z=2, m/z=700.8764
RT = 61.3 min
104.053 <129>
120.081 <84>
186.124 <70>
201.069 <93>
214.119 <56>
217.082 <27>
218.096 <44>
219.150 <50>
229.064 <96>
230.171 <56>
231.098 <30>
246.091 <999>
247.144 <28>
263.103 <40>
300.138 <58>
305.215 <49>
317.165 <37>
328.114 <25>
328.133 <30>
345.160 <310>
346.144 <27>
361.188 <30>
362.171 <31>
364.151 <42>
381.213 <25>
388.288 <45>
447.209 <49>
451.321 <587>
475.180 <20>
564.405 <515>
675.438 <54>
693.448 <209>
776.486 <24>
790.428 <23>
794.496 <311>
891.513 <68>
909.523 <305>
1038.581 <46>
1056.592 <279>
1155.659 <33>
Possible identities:
* MNVFDTELK[+304.2071] (prob. 99%)
Elemental formula: C56[13C]7H102N12[15N]2O19S; Error: +2.9 ppm; Cleavages seen: 7 of 8; Protein's organism: Mus musculus; Neutral mass: 1399.738 Da
Annotation:
451.32 y1+
564.41 y2+
693.45 y3+
794.50 y4+
909.52 y5+
1056.59 y6+
1155.66 y7+
246.09 b2+
345.16 b3+
675.44 y3-H2O+
776.49 y4-H2O+
891.51 y5-H2O+
1038.58 y6-H2O+
229.06 b2-NH3+
328.13 b3-NH3+
218.10 a2+
317.17 a3+
186.12 internal NV-CO
214.12 internal NV
217.08 internal DT
219.15 internal VF-CO
231.10 internal TE
247.14 internal VF
263.10 internal FD
361.19 internal NVF
362.17 internal VFD
364.15 internal FDT
104.05 Imm-M
120.08 Imm-F
305.22 tag ion

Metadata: The specimen is from Mus musculus. The sample: material: heart. The protein sample was treated with trypsin for digestion. Instrument used: Orbitrap Fusion Lumos. Fragmentation used: HCD.